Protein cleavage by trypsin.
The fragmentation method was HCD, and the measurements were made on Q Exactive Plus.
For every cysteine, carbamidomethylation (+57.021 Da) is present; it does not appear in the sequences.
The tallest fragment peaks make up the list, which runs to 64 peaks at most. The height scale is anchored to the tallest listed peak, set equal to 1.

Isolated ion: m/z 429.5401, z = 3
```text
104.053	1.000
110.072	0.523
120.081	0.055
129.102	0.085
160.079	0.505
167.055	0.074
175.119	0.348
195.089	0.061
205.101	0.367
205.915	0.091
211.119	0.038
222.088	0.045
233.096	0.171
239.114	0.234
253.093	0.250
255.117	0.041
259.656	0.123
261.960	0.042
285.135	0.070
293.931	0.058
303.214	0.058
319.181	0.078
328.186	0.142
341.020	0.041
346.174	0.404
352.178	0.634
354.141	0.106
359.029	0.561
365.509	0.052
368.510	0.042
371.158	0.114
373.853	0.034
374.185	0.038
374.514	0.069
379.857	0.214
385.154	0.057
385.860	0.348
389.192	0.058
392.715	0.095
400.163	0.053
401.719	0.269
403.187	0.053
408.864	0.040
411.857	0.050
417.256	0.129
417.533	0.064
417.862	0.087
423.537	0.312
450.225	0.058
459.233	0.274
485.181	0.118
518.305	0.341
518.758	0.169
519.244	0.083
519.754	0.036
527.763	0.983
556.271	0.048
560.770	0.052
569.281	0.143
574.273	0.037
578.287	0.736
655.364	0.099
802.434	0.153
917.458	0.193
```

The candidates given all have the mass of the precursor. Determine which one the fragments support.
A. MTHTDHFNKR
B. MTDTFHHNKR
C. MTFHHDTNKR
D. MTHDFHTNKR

D, namely MTHDFHTNKR.

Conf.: high, 99%
Matched peaks:
  175.119 y1
  303.214 y2
  417.256 y3
  518.305 y4
  259.656 y4++
  655.364 y5
  328.186 y5++
  802.434 y6
  401.719 y6++
  917.458 y7
  459.233 y7++
  527.763 y8++
  352.178 y8+++
  578.287 y9++
  385.860 y9+++
  233.096 b2
  485.181 b4
  385.154 b6++
  319.181 y5-H2O++
  392.715 y6-H2O++
  450.225 y7-H2O++
  518.758 y8-H2O++
  569.281 y9-H2O++
  205.101 a2
  423.537 prec-H2O+++
  211.119 TH-CO internal
  239.114 TH internal
  253.093 HD internal
  285.135 FH internal
  354.141 THD internal
  400.163 HDF internal
  104.053 Imm-M
  110.072 Imm-H
  120.081 Imm-F